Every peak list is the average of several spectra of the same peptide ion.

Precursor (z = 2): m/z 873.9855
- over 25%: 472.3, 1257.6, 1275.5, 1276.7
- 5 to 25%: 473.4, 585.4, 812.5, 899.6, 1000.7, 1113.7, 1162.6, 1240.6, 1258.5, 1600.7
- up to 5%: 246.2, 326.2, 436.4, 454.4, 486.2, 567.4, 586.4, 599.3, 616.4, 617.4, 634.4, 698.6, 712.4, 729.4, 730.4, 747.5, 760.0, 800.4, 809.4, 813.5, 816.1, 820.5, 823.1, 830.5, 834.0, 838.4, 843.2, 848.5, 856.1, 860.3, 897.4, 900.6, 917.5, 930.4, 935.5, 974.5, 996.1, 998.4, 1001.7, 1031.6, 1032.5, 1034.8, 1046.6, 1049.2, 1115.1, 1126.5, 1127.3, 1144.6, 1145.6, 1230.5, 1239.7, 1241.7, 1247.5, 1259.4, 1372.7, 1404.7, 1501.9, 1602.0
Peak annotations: 472.3 (y4); 1257.6 (b12-H2O); 1276.7 (y11); 1258.5 (b12-H2O M+1); 1162.6 (b11); 585.4 (y5); 1000.7 (y9); 899.6 (y8); 1113.7 (y10); 473.4 (y4 M+1); 812.5 (y7); 1144.6 (b11-H2O); 830.5 (b8-H2O); 1001.7 (y9 M+1); 729.4 (b7-H2O); 747.5 (b7); 935.5 (b9); 698.6 (y6); 848.5 (b8); 1501.9 (b14); 586.4 (y5 M+1); 900.6 (y8 M+1); 246.2 (y2); 813.5 (y7 M+1)
Best candidate: GTALQYITSNILPEVK (confident, 99%)
PTMs: none | Organism: Schizosaccharomyces pombe | Order taken from the database: G1-Q5, P13-E14, V15-K16

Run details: Biological source: Schizosaccharomyces pombe. Dissociation method: CID. Fragment m/z values are accurate only to about 0.5.